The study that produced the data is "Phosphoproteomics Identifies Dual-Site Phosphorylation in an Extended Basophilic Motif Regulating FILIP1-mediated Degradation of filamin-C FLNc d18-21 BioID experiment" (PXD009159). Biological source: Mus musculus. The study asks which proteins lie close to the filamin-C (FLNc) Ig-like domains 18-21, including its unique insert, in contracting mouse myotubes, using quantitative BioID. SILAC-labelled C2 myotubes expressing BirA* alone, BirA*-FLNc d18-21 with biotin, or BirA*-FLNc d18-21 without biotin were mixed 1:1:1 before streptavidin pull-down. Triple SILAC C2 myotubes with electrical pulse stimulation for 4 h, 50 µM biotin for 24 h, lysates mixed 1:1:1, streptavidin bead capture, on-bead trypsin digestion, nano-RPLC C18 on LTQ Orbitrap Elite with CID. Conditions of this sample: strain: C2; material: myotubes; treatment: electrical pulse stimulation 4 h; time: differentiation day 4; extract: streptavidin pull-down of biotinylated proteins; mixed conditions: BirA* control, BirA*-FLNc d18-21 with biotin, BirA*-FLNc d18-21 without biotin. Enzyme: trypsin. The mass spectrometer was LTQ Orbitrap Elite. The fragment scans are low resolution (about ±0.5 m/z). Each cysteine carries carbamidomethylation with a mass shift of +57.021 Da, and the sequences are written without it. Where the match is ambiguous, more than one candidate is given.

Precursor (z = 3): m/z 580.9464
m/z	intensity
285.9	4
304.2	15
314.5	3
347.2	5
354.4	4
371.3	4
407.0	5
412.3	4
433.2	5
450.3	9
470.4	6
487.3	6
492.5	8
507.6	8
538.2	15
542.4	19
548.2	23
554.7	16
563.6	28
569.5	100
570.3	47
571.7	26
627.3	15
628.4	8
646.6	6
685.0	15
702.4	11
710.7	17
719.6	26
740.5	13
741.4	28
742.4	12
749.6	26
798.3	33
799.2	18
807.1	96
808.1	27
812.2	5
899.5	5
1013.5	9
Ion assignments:
304.2  y2 +ER
433.2  y3 +E
570.3  y4 +H
285.9  y4 2+
627.3  y5 +G
314.5  y5 2+
741.4  y6 +N
371.3  y6 2+
407.0  y7 2+ +A
899.5  y8 +S
450.3  y8 2+
1013.5  y9 +N
507.6  y9 2+
685.0  y12 2+ +NKL
749.6  y13 2+ +E
807.1  y14 2+ +D
538.2  y14 3+
487.3  b4
719.6  b13 2+
554.7  y10-H2O 2+
740.5  y13-H2O 2+
742.4  y6 M+1
ID: KDENKLNSANGHEER (0.99)
Elemental formula: C69H113N25O28
Calculated monoisotopic mass: 1739.8187 Da
Precursor error: -0.8 ppm
Backbone bonds with an ion: 12 of 14
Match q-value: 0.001
Source protein: RNA-binding protein 39 (Rbm39, Q8VH51)
Residues: 17-31
Protein's organism: Mus musculus
Order taken from the database: K5-L6, E14-R15